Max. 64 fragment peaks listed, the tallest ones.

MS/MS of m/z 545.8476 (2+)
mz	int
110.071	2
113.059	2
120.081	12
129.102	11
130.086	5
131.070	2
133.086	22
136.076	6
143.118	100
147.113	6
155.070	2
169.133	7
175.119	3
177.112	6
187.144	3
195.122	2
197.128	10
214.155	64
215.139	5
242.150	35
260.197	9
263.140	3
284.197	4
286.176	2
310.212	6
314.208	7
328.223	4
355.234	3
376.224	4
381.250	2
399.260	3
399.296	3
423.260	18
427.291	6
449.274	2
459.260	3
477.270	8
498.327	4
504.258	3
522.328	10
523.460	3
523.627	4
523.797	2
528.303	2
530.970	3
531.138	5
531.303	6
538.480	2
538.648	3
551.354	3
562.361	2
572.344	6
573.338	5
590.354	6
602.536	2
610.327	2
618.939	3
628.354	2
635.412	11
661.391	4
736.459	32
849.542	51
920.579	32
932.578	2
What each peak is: 147.113 -> y1, 260.197 -> y2, 423.260 -> y3, 522.328 -> y4, 635.412 -> y5, 736.459 -> y6, 849.542 -> y7, 920.579 -> y8, 242.150 -> b2, 355.234 -> b3, 129.102 -> y1-H2O, 130.086 -> y1-NH3, 551.354 -> b5-H2O, 143.118 -> a1, 214.155 -> a2, 187.144 -> internal IT-CO, 197.128 -> internal IT-H2O, 215.139 -> internal IT, 263.140 -> internal VY, 286.176 -> internal AIT, 310.212 -> internal ITL-H2O, 314.208 -> internal TLV, 328.223 -> internal ITL, 376.224 -> internal LVY, 399.260 -> internal AITL, 427.291 -> internal ITLV, 477.270 -> internal TLVY, 136.076 -> immonium Y
Likeliest peptide: [Carbamidomethyl]-LAITLVYLK
Probability correct: 0.85
Modifications: carbamidomethylation on the N-terminus
Formula: C53H91N11O13
Mass error: +0.8 ppm
Intensity explained: 76%
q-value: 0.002
Taxon: Drosophila melanogaster

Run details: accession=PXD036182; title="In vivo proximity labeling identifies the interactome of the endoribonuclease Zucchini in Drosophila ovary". Source species: Drosophila melanogaster. The sample: material: ovary; extract: streptavidin-enriched biotinylated peptides. The enzyme used for digestion was trypsin. Instrument = Orbitrap Eclipse; fragmentation = HCD.